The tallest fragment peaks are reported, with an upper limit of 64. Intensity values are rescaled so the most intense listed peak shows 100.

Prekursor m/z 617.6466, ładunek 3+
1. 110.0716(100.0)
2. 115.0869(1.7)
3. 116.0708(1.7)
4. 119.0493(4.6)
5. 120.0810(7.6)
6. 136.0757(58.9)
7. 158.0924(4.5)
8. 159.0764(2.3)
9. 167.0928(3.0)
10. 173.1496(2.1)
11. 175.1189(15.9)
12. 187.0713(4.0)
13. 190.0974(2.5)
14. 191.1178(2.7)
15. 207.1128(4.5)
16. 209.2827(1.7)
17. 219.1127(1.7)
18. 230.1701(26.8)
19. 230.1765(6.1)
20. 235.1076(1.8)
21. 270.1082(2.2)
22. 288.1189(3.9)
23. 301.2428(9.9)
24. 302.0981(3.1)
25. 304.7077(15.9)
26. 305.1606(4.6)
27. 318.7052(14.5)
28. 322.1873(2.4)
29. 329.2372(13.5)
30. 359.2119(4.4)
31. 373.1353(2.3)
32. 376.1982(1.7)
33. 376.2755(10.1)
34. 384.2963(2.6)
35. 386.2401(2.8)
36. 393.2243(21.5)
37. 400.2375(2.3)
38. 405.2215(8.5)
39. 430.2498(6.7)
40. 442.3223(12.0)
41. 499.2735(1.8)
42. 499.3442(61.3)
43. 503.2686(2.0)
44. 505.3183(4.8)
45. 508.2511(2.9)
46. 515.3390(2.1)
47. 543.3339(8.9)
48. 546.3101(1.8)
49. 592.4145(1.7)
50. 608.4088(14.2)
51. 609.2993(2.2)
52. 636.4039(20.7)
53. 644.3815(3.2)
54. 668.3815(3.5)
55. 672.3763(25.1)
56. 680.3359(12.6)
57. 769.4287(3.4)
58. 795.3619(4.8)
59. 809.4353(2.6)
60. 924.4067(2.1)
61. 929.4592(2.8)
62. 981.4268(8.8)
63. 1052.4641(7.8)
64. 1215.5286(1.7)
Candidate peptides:
1. [TMT6plex]-VIGHYAGEDATDAFR: 99%
Modifications: a TMT 6/10/11-plex tag on the N-terminus
Error: +1.0 ppm
Backbone bonds with an ion: 14 of 14
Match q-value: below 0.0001
Precursor neutral mass: 1849.918 Da
Identified fragments: {"110.0716": "imm(H)", "120.0810": "imm(F)", "136.0757": "imm(Y)", "158.0924": "y1-NH3", "159.0764": "internal GE-CO", "175.1189": "y1", "187.0713": "internal GE", "191.1178": "internal AF-CO", "207.1128": "internal YA-CO", "219.1127": "internal AF", "230.1701": "cleaved tag", "235.1076": "internal YA", "270.1082": "internal DAT-H2O", "288.1189": "internal DAT", "301.2428": "a1", "302.0981": "internal GED", "305.1606": "y2-NH3", "318.7052": "b4++", "322.1873": "y2", "329.2372": "b1", "373.1353": "internal AGED", "376.1982": "y3-NH3", "393.2243": "y3", "400.2375": "b5++", "442.3223": "b2", "499.3442": "b3", "508.2511": "y4", "608.4088": "a4", "609.2993": "y5", "636.4039": "b4", "680.3359": "y6", "795.3619": "y7", "924.4067": "y8", "981.4268": "y9", "1052.4641": "y10", "1215.5286": "y11"}
Apparently also in the isolation window: [TMT6plex]-EALEHLC[Carbamidomethyl]TYEK[TMT6plex] [z=3] - y1 376.2755, b2 430.2498, y2 505.3183, b3 543.3339, y3 668.3815, b4 672.3763, y4 769.4287, b5 809.4353, y5 929.4592

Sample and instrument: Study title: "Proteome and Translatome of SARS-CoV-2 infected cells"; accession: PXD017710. The sample was obtained from Homo sapiens. Recorded for this sample: run type: fraction series; material: cells; fraction: 3. Cleavage enzyme: trypsin. Instrument used: Q Exactive HF. Fragmentation used: HCD.